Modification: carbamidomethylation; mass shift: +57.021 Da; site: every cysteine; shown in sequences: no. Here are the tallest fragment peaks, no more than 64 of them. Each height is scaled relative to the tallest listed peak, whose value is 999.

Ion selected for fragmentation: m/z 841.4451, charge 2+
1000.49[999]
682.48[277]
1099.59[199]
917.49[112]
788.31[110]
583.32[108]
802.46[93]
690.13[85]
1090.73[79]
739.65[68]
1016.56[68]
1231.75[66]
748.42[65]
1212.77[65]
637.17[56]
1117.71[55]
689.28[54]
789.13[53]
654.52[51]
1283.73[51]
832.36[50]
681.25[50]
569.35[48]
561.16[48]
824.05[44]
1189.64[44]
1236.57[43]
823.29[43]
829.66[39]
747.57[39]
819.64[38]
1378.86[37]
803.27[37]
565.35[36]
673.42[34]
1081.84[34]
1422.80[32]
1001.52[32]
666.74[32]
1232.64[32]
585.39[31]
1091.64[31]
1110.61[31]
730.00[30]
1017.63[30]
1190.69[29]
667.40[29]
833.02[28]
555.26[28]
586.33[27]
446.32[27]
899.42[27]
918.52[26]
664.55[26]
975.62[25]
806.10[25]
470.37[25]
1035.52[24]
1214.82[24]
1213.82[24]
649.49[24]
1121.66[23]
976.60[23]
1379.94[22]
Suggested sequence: GFVFNTVDIKDGELK, very high, 99%
Molecular formula: C77H120N18O24
Error: +2.0 ppm
Intensity explained: 30%
Backbone bonds with an ion: 10 of 14
Neutral mass: 1680.876 Da
Residues whose order the peaks leave open: G1-V3, G12-E13, L14-K15
Annotated peaks: y10-H2O 1099.59 | y8 917.49 | y7 802.46 | y12(2+) 690.13 | y9 1016.56 | y11 1231.75 | b7-NH3 748.42 | y10 1117.71 | y6 689.28 | y5 561.16 | b11 1236.57 | y12 1378.86 | y7 isotope 803.27 | b5 565.35 | b13 1422.80 | y11 isotope 1232.64 | y9 isotope 1017.63 | y4 446.32 | y8-H2O 899.42 | y8 isotope 918.52 | b9-H2O 975.62 | b10 1121.66 | y12 isotope 1379.94

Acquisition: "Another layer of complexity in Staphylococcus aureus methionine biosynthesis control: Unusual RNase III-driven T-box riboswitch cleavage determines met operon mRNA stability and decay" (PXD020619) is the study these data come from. The sample derives from Staphylococcus aureus subsp. aureus str. Newman. Experimental condition: strain: Newman; material: cells; medium: chemically defined medium without methionine; treatment: methionine addition after methionine deprivation; dose: 10 mM methionine; time: 240 min after methionine addition; method: Orbitrap Elite, label-free. The protease here was trypsin. Fragmentation type: CID. Expect fragment mass errors of up to 0.5 m/z.